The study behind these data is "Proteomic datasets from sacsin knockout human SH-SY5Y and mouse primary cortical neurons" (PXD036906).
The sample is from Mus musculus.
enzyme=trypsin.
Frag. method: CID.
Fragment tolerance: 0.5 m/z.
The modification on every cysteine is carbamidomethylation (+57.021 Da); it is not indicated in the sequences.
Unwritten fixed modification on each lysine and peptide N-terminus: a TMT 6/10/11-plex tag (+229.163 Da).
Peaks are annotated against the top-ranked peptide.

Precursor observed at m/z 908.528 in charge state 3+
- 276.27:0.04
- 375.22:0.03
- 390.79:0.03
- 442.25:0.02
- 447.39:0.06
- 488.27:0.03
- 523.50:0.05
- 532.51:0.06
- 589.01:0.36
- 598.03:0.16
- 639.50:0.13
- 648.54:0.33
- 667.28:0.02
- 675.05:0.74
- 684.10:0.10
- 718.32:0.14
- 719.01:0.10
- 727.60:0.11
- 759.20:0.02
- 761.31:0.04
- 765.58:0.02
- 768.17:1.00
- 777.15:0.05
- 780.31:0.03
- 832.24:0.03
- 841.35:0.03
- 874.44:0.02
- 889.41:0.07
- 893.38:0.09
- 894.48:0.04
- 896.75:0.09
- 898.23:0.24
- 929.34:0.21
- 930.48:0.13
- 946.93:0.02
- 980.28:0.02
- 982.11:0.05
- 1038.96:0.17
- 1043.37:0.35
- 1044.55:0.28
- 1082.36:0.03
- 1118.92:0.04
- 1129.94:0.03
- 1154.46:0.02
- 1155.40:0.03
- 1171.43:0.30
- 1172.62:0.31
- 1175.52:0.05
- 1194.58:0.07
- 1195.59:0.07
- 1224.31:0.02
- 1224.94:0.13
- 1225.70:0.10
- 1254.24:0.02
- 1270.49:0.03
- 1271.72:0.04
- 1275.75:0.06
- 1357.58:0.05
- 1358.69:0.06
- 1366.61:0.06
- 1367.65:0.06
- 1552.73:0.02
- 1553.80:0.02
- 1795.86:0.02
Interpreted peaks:
m/z 488.27: y4
m/z 761.31: y6
m/z 832.24: y7
m/z 929.34: y8
m/z 1043.37: y9
m/z 1171.43: y10
m/z 1270.49: y11
m/z 1357.58: y12
m/z 442.25: b2
m/z 667.28: b4
m/z 780.31: b5
m/z 893.38: b6
m/z 1194.58: b9
m/z 598.03: b9^2
m/z 648.54: b10^2
m/z 1366.61: b11
m/z 684.10: b11^2
m/z 727.60: b12^2
m/z 1552.73: b13
m/z 841.35: b14^2
m/z 898.23: b15^2
m/z 982.11: b17^2
m/z 1038.96: b18^2
m/z 1175.52: b20^2
m/z 1224.94: b21^2
m/z 1154.46: y10-NH3
m/z 675.05: b11-H2O^2
m/z 718.32: b12-H2O^2
m/z 768.17: b13-H2O^2
m/z 894.48: b6 iso1
m/z 930.48: y8 iso1
m/z 1044.55: y9 iso1
m/z 1367.65: b11 iso1
m/z 1553.80: b13 iso1
Leading candidate: VLPQLISTITASVQNPALCLVTR
Match confidence: 0.99
Runners-up: n/a
PTMs: only the fixed ones | Monoisotopic mass: 2722.5618 Da | From protein: Stalled ribosome sensor GCN1 (Gcn1, E9PVA8) | Location: 738-760 | Protein's organism: Mus musculus